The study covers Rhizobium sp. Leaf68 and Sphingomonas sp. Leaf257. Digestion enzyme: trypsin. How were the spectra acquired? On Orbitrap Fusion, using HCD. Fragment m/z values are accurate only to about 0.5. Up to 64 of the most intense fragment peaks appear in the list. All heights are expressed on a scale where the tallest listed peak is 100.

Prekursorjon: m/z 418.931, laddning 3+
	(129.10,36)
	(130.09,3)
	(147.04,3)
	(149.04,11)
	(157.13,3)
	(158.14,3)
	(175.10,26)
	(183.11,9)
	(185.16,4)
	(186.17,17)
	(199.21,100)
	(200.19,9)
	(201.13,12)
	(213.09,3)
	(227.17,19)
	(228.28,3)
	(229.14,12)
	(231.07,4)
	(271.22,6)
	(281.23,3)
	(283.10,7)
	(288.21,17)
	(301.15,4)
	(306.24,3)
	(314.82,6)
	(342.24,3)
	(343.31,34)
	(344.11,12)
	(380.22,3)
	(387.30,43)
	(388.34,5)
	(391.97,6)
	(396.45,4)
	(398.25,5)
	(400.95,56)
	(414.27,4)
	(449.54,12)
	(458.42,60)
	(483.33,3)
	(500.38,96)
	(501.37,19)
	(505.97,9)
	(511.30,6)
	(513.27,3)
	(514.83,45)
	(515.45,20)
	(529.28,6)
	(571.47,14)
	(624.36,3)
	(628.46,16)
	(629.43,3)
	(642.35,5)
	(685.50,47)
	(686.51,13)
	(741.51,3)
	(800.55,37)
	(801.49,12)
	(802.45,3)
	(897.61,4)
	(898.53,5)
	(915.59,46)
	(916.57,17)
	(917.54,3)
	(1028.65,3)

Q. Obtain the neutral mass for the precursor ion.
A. The value is 1253.771 Da, the product of (m/z − 1.00728) and 3.

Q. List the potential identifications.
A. LLLDDGKLVLR, secure

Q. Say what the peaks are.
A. 157.13 is y1-H2O, 158.14 is y1-NH3, 175.10 is y1, 199.21 is a2, 227.17 is b2, 229.14 is y6^3+, 271.22 is y2-NH3, 288.21 is y2, 343.31 is y6^2+, 387.30 is y3, 388.34 is y3 isotope, 400.95 is y7^2+, 458.42 is y8^2+, 483.33 is y4-NH3, 500.38 is y4, 501.37 is y4 isotope, 505.97 is y9-H2O^2+, 514.83 is y9^2+, 571.47 is y10^2+, 628.46 is y5, 629.43 is y5 isotope, 685.50 is y6, 686.51 is y6 isotope, 800.55 is y7, 801.49 is y7 isotope, 898.53 is y8-NH3, 915.59 is y8, 916.57 is y8 isotope, 1028.65 is y9

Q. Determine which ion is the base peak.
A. The ion a2 accounts for m/z 199.21: the first 2 residues (LL), charge 1+, minus CO.

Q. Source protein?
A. Pyruvate kinase (pyk, A0A7Y7QX48, Sphingomonas sanguinis), residues 129 to 139 (not unique: other genes encoding it, 5).

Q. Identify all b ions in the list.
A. b2.

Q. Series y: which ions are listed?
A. y1, y2, y3, y4, y5, y6, y7, y8, y9 and y10.